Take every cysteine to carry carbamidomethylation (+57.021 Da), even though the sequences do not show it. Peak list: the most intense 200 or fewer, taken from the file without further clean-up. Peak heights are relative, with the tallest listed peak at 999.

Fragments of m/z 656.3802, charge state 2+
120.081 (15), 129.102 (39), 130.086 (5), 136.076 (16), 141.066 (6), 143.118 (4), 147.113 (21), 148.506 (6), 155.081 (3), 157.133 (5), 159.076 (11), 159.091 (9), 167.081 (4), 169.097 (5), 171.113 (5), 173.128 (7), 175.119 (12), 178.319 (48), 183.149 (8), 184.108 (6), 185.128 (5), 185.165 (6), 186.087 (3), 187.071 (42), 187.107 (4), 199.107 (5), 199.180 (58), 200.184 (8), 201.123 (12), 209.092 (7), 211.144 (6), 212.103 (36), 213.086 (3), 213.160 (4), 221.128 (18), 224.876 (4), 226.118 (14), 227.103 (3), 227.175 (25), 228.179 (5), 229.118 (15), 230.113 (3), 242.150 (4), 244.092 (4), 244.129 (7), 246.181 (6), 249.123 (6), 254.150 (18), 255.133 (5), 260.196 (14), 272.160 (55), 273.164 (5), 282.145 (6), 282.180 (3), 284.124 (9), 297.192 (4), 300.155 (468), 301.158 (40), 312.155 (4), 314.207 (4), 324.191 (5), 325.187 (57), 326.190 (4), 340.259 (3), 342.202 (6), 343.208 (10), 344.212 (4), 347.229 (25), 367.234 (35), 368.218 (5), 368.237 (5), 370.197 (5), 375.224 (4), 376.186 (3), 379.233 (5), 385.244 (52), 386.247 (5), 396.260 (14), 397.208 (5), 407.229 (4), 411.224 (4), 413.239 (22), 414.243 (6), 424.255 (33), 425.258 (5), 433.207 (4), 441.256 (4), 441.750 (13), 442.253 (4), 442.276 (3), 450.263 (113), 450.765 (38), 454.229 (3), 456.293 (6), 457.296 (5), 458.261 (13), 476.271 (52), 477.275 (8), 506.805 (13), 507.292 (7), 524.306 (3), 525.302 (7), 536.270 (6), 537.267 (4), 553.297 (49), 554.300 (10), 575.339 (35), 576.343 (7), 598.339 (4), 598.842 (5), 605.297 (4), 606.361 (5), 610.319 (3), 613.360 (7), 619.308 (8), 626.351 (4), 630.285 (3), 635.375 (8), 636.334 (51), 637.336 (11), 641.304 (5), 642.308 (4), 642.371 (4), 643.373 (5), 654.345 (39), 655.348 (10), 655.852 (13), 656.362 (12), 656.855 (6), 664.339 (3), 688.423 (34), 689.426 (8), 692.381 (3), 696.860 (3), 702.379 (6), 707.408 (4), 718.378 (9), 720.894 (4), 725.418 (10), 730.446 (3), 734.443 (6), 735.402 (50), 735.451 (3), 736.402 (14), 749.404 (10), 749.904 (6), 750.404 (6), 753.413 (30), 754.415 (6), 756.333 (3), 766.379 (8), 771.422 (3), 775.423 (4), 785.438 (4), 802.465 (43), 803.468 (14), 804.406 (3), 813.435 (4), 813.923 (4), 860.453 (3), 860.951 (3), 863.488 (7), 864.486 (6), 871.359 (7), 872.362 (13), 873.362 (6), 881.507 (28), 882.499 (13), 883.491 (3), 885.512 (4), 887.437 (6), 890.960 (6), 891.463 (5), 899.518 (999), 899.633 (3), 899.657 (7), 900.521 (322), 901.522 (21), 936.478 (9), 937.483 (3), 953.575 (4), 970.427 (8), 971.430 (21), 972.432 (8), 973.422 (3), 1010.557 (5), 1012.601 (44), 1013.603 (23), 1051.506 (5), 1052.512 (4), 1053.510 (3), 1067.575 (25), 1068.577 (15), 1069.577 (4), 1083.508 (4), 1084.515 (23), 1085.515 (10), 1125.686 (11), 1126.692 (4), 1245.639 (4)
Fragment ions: 129.10 [y1-H2O]; 130.09 [y1-NH3]; 147.11 [y1]; 159.08 [a2]; 173.13 [int. TV-CO]; 183.15 [int. IP-CO]; 184.11 [int. PN-CO]; 185.17 [int. LV-CO]; 187.07 [b2]; 201.12 [int. TV]; 211.14 [int. IP]; 212.10 [int. PN]; 213.16 [int. LV]; 229.12 [int. DL]; 246.18 [y2]; 272.16 [a3]; 273.16 [a3 13C]; 282.15 [b3-H2O]; 300.16 [b3]; 301.16 [b3 13C]; 325.19 [int. IPN]; 326.19 [int. IPN 13C]; 342.20 [int. DLI]; 347.23 [y3]; 385.24 [a4]; 386.25 [a4 13C]; 413.24 [b4]; 414.24 [b4 13C]; 424.26 [int. PNLV]; 425.26 [int. PNLV 13C]; 441.26 [y8-H2O++]; 441.75 [y8-NH3++]; 442.25 [y8-NH3++ 13C]; 450.26 [y8++]; 450.77 [y8++ 13C]; 458.26 [y4-H2O]; 476.27 [y4]; 477.28 [y4 13C]; 506.81 [y9++]; 553.30 [int. PNLVE]; 554.30 [int. PNLVE 13C]; 575.34 [y5]; 576.34 [y5 13C]; 654.35 [int. PNLVET]; 655.35 [int. PNLVET 13C]; 688.42 [y6]; 689.43 [y6 13C]; 785.44 [y7-NH3]; 802.47 [y7]; 803.47 [y7 13C]; 881.51 [y8-H2O]; 882.50 [y8-NH3]; 899.52 [y8]; 900.52 [y8 13C]; 901.52 [y8 13C2]; 1012.60 [y9]; 1013.60 [y9 13C]; 1125.69 [y10]; 1126.69 [y10 13C]
Possible peptides:
#1 ADLIPNLVETVK	almost certain
Elemental formula: C59H102N14O19
Precursor error: +1.0 ppm
Precursor neutral mass: 1310.746 Da
Stretches of unproven order: A1-D2
Probably mixed in: ILIVDDFSTMR, 2+, precursor 655.35. Ions: 175.12 [y1]; 227.18 [b2]; 340.26 [b3]; 641.30 [y5]; 756.33 [y6]; 871.36 [y7]; 970.43 [y8]; 1083.51 [y9]

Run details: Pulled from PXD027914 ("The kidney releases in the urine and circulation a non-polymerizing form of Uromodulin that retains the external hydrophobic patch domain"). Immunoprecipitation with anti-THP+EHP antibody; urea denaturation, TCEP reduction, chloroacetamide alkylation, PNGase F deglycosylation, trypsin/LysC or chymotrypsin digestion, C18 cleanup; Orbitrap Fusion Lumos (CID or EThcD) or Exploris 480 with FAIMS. The digesting enzyme was trypsin. Fragmentation = HCD.